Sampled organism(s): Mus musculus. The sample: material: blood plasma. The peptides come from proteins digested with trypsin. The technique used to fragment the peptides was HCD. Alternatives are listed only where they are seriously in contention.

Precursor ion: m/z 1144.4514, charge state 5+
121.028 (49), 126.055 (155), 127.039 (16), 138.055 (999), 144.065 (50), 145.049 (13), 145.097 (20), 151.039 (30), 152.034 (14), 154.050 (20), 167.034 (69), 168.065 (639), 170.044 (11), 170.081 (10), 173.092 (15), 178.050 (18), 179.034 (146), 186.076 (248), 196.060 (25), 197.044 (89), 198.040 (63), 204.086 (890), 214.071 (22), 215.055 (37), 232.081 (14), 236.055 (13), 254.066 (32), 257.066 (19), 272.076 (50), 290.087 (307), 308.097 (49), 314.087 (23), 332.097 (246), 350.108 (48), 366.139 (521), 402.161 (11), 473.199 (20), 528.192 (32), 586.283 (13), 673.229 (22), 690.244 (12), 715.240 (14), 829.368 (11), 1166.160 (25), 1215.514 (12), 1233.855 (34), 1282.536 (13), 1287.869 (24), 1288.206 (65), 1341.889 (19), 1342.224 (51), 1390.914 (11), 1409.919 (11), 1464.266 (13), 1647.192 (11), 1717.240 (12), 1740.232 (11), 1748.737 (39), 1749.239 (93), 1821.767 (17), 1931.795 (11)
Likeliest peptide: no reliable match
Neutral mass: 5717.221 Da